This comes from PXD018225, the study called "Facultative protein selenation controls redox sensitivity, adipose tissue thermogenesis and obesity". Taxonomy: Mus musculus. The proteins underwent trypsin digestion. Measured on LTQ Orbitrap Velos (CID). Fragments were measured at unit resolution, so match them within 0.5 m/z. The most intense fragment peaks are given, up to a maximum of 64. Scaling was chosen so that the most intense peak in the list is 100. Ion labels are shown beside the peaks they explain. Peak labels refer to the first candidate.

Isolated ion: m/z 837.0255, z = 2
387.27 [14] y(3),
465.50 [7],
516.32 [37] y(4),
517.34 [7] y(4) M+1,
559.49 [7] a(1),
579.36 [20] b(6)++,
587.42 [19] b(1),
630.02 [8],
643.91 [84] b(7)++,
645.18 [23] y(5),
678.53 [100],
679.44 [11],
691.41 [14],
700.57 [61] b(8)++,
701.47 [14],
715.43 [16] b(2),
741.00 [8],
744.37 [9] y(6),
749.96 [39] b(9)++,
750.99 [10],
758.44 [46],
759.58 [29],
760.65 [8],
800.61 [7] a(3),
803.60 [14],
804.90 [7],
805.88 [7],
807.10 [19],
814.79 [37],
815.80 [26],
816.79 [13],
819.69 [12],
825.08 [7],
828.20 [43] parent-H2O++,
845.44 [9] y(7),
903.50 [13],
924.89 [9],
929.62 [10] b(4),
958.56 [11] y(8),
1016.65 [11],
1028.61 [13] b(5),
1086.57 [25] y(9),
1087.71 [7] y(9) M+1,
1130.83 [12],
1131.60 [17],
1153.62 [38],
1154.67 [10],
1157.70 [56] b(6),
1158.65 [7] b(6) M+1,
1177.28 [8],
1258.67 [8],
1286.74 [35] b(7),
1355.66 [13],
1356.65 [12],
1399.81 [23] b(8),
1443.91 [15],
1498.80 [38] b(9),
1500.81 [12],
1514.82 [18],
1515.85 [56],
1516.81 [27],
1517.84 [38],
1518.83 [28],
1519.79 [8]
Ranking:
  (+229.16)-K(+229.16)QITVEELVR (very high)
PTMs: a TMT 6/10/11-plex tag on the N-terminus and a TMT 6/10/11-plex tag on K1
Elemental formula: C69[13C]8H135N17[15N]2O21
Theoretical neutral mass: 1672.0289 Da
Precursor error: +4.5 ppm
Explained intensity: 45%
Bonds covered: 9 of 9
From protein: Plectin (Plec, Q9QXS1)
Protein's organism: Mus musculus